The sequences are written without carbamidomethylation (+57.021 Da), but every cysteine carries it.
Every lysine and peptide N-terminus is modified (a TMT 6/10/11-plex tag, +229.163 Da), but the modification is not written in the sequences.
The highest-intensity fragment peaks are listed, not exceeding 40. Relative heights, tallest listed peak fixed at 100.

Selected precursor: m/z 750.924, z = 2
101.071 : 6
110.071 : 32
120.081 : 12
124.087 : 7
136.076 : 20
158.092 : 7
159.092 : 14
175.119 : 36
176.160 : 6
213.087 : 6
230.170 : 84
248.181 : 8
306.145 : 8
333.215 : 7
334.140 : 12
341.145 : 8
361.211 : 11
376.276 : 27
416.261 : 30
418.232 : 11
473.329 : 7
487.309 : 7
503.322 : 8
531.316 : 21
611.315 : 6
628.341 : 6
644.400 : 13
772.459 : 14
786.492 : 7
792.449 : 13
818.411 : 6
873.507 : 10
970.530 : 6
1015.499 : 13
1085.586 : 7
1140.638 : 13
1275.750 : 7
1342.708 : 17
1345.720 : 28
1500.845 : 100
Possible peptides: {"MGLIQTPDQLR": "99%"}
PTMs: only the fixed ones; Chemical formula: C62[13C]4H114N17[15N]O19S; Theoretical neutral mass: 1499.8333 Da; Matched intensity: 61%; Backbone bonds with an ion: 8 of 10; Protein match: Tyrosine-protein phosphatase non-receptor type 2 (PTPN2, P17706); Order taken from the database: P7-D8, Q9-L10
Fragment matches:
y1	175.12
y3	416.26
y5	628.34
y8	970.53
y10	1140.64
b1	361.21
b2	418.23
b3	531.32
b4	644.40
b5	772.46
b6	873.51
b8	1085.59
y1-NH3	158.09
y5-NH3	611.32
a1	333.22
a3	503.32
precursor	1500.85
int. PDQ	341.15
imm Q	101.07
whole tag	230.17

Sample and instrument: Biological source: Homo sapiens. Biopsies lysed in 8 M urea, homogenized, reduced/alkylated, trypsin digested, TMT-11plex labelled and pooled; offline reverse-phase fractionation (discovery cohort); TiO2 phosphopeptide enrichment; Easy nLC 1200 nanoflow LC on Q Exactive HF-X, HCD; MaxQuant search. The sample: material: esophageal biopsy; multiplexed: Barrett's esophagus, paired adjacent normal and non-Barrett's control biopsies. Enzymatic digestion was performed using trypsin. Spectra from Q Exactive HF-X. Fragments with a clear isotope pattern were recalculated as singly charged ions.